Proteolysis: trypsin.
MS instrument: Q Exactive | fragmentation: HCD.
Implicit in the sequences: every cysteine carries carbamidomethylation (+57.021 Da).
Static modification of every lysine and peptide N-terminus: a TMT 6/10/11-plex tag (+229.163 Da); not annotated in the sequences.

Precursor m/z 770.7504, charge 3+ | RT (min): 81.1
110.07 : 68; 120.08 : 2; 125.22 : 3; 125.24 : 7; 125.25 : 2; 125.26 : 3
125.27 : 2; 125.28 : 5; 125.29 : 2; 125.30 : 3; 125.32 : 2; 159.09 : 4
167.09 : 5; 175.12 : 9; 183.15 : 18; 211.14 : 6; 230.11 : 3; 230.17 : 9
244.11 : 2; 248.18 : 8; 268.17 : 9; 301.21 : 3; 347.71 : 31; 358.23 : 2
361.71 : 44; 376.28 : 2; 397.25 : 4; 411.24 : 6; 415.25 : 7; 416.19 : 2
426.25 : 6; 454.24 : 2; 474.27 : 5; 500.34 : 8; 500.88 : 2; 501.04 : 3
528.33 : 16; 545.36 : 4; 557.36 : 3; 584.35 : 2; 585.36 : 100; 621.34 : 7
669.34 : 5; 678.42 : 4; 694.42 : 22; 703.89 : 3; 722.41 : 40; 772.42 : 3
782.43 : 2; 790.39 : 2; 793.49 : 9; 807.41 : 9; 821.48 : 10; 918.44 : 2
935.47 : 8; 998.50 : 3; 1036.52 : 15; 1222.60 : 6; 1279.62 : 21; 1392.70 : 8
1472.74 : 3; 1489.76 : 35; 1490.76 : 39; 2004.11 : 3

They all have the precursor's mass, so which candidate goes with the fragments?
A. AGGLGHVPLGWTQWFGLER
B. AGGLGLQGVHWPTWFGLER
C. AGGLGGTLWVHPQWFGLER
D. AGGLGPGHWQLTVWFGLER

Answer: A (AGGLGHVPLGWTQWFGLER). Matched b and y ions stand at 19 for A, 9 for B, 10 for C and 9 for D.

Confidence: 99%
Identified fragments:
585.36 b5
110.07 imm H
361.71 b6^2
722.41 b6
1490.76 y12 isotope
1489.76 y12
694.42 a6
1279.62 y10
183.15 internal-PL-CO
528.33 b4
1036.52 y8
821.48 b7
268.17 internal-PLG
807.41 y6
793.49 a7
230.17 tag ion
175.12 y1
500.34 a4
1392.70 y11
935.47 y7
621.34 y5
415.25 b3
211.14 internal-PL
411.24 b7^2
1222.60 y9
474.27 y4
159.09 imm W
1472.74 y12-NH3
557.36 a5
230.11 internal-TQ
301.21 b1
918.44 y7-NH3
120.08 imm F
244.11 internal-GW
454.24 internal-PLGW
358.23 b2
790.39 y6-NH3
416.19 internal-WTQ